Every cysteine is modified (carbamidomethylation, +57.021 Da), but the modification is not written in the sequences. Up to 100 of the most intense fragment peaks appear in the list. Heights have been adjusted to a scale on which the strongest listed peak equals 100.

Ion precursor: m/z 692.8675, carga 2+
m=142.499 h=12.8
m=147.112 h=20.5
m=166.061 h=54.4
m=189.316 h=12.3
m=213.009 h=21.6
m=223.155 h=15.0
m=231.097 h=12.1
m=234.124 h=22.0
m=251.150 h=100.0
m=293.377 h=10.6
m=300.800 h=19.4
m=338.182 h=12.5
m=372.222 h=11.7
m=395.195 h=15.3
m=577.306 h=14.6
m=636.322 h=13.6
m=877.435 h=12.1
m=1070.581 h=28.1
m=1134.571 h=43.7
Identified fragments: 147.112 [y1 +K], 395.195 [y3 +TM(ox)], 1134.571 [y11], 251.150 [b2 +IH], 338.182 [b3 +S], 636.322 [b7], 877.435 [b9 +LQ], 1070.581 [y11-CH4SO], 223.155 [a2]
Possible peptides:
  IHSSGGPLQITM(ox)K [confident, 99%]
Calculated monoisotopic mass: 1383.7180 Da
Mass error: +1.7 ppm
Intensity explained: 58%
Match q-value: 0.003
Order not fixed by the main ion series: I1-H2, S4-P7, L8-Q9, T11-M12

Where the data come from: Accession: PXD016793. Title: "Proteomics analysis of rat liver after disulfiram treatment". organism=Rattus norvegicus. Proteins were cut into peptides with trypsin. Instrument: Q Exactive; fragmentation: HCD.